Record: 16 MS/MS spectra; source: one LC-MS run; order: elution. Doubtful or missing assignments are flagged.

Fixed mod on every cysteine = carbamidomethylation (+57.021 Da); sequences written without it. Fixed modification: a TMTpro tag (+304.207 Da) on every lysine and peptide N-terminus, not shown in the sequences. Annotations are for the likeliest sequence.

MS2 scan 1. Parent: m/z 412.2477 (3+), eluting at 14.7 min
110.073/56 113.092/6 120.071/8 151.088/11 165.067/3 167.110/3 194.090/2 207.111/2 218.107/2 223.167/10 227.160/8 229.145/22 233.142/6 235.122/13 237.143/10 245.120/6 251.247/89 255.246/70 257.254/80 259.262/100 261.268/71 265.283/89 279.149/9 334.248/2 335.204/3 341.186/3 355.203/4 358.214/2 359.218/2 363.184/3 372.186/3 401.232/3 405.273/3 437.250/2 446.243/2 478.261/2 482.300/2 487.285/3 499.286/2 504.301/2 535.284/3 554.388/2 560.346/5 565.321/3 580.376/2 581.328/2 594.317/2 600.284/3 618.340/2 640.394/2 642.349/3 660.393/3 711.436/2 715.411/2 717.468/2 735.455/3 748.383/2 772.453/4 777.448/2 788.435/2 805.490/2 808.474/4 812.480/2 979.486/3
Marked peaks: nothing assigned
Proposed peptide: unassigned
Observed mass: 1233.721 Da

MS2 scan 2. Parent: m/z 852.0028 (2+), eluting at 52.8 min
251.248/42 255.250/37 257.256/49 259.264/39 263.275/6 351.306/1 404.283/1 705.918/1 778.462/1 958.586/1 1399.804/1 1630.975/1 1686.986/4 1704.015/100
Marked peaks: nothing assigned
Proposed peptide: no confident match
Observed mass: 1701.991 Da

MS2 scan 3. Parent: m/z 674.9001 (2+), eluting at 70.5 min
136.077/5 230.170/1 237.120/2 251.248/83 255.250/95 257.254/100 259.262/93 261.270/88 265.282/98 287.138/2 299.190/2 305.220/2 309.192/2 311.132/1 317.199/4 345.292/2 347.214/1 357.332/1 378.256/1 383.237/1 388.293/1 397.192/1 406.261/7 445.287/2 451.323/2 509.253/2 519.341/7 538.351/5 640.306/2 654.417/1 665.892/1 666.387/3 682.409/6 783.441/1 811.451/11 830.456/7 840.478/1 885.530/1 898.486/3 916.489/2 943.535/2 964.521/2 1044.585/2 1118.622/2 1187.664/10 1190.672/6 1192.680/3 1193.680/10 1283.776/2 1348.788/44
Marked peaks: nothing assigned
Proposed peptide: no peptide assigned
Observed mass: 1347.786 Da

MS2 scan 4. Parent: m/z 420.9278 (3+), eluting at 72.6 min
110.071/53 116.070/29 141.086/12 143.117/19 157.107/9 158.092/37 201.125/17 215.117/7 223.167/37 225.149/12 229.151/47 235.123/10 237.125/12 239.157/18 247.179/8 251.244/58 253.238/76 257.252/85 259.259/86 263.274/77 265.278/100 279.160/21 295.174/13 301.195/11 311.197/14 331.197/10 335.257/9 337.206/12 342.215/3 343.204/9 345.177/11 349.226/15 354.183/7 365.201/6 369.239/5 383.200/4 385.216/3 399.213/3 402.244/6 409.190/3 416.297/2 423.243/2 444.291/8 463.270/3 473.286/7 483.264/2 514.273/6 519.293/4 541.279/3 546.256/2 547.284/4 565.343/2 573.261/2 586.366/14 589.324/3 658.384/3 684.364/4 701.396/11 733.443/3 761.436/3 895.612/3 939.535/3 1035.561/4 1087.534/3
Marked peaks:
402.244	y4
473.286	y5
586.366	y6
701.396	y7
157.107	y1-H2O
158.092	y1-NH3
215.117	y2-NH3
385.216	y4-NH3
684.364	y7-NH3
658.384	b3-NH3
Proposed peptide: RVDIAGLGR
How sure: 85%
Other possibilities: none close
Mods: only the fixed ones | Explained intensity: 9% | Observed mass: 1259.762 Da | Residues the ladder does not order: R1-V2, G6-R9

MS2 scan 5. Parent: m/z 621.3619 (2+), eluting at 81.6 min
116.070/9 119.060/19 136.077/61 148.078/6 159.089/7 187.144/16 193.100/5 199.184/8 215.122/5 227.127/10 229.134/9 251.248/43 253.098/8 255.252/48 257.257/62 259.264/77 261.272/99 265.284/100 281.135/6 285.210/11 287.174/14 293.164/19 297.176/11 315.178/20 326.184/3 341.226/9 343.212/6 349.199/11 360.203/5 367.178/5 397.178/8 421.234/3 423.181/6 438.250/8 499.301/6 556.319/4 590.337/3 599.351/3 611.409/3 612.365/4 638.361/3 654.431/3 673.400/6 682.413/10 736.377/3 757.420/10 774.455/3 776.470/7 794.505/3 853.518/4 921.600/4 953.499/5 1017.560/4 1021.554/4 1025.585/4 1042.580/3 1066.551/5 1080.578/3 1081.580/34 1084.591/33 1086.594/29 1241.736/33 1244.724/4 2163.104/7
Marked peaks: nothing assigned
Proposed peptide: unknown
Observed mass: 1240.709 Da

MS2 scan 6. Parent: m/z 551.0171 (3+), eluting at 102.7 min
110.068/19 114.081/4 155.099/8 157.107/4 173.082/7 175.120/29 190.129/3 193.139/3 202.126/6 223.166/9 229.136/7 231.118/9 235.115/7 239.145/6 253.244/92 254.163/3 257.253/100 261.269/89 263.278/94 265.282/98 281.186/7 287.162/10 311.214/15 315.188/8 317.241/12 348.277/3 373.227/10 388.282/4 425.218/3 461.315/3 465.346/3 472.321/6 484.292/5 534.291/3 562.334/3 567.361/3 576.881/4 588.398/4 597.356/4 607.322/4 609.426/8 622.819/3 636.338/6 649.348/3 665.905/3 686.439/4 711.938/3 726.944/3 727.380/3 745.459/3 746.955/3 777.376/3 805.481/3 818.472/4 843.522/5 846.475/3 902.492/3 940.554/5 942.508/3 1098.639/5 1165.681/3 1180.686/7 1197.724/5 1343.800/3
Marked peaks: nothing assigned
Proposed peptide: none found
Observed mass: 1650.029 Da

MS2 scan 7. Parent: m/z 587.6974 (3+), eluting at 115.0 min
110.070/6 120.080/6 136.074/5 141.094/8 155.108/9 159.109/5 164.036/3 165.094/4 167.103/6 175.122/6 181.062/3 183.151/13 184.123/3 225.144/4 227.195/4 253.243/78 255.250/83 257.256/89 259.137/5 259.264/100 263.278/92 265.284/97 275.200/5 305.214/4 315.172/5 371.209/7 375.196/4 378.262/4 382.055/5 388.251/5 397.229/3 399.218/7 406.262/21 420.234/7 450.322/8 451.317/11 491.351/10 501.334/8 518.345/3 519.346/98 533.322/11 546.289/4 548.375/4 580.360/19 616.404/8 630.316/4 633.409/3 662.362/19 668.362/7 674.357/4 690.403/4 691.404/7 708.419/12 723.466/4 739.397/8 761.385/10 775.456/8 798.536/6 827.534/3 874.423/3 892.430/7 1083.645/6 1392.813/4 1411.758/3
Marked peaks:
451.317	y1
580.360	y2
708.419	y3
406.262	b1
519.346	b2
616.404	b3
690.403	y3-H2O
501.334	b2-H2O
378.262	a1
491.351	a2
305.214	whole tag
Proposed peptide: TLPPINLQEK
How sure: 85%
Other possibilities: none close
Mods: only the fixed ones | Explained intensity: 20% | Observed mass: 1760.070 Da | Residues the ladder does not order: P4-L7

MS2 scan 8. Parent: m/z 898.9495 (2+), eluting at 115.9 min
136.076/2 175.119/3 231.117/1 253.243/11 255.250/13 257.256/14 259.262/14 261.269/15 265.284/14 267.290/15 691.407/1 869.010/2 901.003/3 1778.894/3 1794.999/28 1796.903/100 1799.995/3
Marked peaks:
175.119	y1
691.407	b3
1796.903	parent
Proposed peptide: LCLNICVGESGDR
How sure: 60%
Other possibilities: none close
Observed mass: 1795.884 Da

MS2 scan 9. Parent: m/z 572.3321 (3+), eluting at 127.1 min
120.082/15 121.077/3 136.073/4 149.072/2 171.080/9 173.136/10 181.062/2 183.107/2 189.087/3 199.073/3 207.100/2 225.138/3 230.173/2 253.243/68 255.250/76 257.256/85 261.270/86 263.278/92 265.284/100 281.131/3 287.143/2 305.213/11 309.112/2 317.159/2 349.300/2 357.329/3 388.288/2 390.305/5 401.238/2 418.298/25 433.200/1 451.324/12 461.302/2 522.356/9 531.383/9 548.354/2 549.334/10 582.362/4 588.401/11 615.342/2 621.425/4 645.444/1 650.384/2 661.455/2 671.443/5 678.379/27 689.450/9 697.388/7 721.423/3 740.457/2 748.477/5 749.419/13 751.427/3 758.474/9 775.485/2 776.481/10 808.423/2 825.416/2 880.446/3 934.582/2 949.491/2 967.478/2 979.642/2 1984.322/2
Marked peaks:
451.324	y1
582.362	y2
697.388	y3
418.298	b1
531.383	b2
588.401	b3
689.450	b4
776.481	b5
808.423	y4-H2O
671.443	b4-H2O
758.474	b5-H2O
390.305	a1
661.455	a4
305.213	whole tag
Proposed peptide: ILGTSLEDMK
How sure: 90%
Other possibilities: none close
Mods: only the fixed ones | Explained intensity: 15% | Observed mass: 1713.974 Da | Residues the ladder does not order: L6-E7

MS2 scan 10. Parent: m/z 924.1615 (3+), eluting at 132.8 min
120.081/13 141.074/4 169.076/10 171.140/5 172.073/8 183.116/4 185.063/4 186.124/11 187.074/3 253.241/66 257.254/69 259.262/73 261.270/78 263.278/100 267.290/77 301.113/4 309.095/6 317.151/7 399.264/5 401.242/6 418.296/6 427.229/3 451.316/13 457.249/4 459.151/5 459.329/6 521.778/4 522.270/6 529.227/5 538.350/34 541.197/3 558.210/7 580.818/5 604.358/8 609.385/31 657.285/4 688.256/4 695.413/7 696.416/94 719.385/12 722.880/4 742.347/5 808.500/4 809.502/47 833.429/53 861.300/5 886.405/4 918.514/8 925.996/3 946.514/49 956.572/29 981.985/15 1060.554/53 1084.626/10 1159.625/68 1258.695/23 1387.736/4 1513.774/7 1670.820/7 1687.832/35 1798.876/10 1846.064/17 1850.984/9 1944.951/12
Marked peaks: nothing assigned
Proposed peptide: not identified
Observed mass: 2769.463 Da
Some peaks fit a peptide that may have been co-isolated: LGEDNINVVEGNEQFISASK (3+, m/z 924.49): y2 538.350, b3 604.358, y3 609.385, y4 696.416, b4 719.385, y5 809.502, b5 833.429, b6 946.514, y6 956.572, b7 1060.554, y7 1084.626, b8 1159.625, b9 1258.695, b10 1387.736, y11 1513.774

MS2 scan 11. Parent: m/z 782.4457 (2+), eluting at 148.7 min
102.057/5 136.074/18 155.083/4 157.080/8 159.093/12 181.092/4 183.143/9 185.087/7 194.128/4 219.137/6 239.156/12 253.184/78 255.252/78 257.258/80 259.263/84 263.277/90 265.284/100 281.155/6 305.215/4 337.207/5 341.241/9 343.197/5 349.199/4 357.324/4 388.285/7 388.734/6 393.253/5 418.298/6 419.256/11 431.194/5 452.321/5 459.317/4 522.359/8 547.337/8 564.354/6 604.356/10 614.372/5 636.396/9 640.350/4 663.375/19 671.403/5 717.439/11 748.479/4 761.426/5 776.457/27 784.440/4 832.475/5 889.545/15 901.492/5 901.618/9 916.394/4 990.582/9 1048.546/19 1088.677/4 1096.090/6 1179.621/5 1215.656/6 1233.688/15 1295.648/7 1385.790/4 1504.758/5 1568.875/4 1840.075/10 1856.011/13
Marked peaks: nothing assigned
Proposed peptide: none found
Observed mass: 1562.877 Da

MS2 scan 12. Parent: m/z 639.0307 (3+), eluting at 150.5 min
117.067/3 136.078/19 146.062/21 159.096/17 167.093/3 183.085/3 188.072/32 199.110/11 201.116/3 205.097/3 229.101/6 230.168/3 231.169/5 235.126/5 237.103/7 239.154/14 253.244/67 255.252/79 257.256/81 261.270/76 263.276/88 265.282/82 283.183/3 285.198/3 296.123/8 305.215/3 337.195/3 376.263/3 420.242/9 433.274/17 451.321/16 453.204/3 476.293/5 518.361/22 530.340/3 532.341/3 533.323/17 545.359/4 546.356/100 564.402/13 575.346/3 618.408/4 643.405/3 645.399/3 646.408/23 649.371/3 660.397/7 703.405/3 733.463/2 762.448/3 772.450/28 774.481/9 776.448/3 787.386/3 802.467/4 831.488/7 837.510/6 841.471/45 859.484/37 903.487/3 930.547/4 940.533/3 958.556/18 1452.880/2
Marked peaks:
451.321	y1
564.402	y2
420.242	b1
533.323	b2
646.408	b3
903.487	b5
618.408	a3
136.078	immonium Y
305.215	whole tag
Proposed peptide: DILPCLDGYLK
How sure: 60%
Other possibilities: none close
Observed mass: 1914.070 Da

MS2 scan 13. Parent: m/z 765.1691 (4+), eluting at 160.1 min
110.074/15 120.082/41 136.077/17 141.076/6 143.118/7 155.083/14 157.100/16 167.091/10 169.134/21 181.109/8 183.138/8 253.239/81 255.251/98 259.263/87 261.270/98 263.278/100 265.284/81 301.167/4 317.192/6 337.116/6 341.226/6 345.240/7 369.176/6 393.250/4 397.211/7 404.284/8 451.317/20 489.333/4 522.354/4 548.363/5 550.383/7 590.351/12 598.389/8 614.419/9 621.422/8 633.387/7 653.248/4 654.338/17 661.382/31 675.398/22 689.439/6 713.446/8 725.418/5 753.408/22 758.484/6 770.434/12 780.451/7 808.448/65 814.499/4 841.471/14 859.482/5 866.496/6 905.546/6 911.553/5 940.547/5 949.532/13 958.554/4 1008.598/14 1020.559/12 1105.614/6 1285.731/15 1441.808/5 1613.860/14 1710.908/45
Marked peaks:
451.317	y1
550.383	y2
621.422	y3
808.448	y11 2+
489.333	b2
689.439	b4
859.482	b13 2+
1710.908	y12-H2O
905.546	b6-H2O
110.074	immonium H
120.082	immonium F
136.077	immonium Y
Proposed peptide: AITVFSPDGHLFQVEYAQEAVK
How sure: 35%
Other possibilities: none close
Observed mass: 3056.647 Da
Likely interfering peptide: LAADPSVVNLGQGLPDISPPTYVK (4+, m/z 765.68): b4 675.398, y3 713.446, y4 814.499, y5 911.553, b7 958.554, y6 1008.598

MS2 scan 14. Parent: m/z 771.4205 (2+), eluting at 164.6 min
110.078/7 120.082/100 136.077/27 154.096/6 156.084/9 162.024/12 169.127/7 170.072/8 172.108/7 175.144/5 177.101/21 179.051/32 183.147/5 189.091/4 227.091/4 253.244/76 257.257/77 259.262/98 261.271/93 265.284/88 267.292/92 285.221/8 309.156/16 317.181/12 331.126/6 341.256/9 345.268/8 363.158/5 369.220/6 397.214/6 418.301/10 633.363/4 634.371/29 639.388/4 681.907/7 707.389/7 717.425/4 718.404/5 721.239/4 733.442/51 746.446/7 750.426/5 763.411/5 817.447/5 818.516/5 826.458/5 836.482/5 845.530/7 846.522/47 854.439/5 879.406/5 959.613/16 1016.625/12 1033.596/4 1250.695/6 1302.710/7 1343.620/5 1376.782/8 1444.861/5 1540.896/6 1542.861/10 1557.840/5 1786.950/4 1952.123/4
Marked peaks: nothing assigned
Proposed peptide: no confident match
Observed mass: 1540.826 Da

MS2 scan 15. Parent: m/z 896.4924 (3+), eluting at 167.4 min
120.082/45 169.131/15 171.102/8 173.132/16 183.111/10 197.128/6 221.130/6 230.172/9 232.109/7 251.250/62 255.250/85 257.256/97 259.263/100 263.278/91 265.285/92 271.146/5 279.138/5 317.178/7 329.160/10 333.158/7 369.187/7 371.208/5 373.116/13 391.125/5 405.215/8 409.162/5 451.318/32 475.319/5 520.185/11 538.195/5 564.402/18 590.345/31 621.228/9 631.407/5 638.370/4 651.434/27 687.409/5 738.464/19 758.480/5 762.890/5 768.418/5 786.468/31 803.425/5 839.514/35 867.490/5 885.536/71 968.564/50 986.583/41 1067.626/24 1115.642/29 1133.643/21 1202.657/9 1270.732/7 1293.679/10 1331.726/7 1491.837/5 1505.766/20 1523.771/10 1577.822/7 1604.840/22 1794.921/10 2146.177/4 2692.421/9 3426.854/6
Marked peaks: nothing assigned
Proposed peptide: not identified
Observed mass: 2686.455 Da
Some peaks fit a peptide that may have been co-isolated: VADPVVTFCETVVETSSLK (3+, m/z 897.16): y1 451.318, b2 475.319, y2 564.402, b3 590.345, y3 651.434, y4 738.464, b5 786.468, y5 839.514, b6 885.536, y6 968.564, b7 986.583, y7 1067.626, b9 1293.679, b11 1523.771

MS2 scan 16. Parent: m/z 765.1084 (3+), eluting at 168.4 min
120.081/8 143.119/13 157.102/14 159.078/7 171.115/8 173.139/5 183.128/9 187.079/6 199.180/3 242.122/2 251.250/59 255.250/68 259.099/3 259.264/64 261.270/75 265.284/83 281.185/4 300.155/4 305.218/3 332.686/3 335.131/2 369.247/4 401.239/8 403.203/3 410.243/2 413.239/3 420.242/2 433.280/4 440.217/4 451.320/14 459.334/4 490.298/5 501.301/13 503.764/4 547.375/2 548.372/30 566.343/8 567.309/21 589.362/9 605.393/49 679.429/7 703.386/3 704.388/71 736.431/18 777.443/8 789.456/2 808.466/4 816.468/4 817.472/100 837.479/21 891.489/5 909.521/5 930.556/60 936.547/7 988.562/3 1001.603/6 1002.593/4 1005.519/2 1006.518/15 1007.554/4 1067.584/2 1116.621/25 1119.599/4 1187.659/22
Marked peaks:
451.320	y1
548.372	y2
605.393	y3
1119.599	y9
817.472	y5-NH3
120.081	immonium F
Proposed peptide: VSIGIFGPVGNGGQTGPK
How sure: 30%
Other possibilities: none close
Observed mass: 2292.303 Da

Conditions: In terms of species, the sample is from Cricetulus griseus. Sample details: run type: fraction series; strain: CHO-K1 GS; material: cells; extract: tryptic peptides, high pH reversed-phase fraction; fraction: fraction 3. Digestion was done with trypsin. Spectra from timsTOF Pro.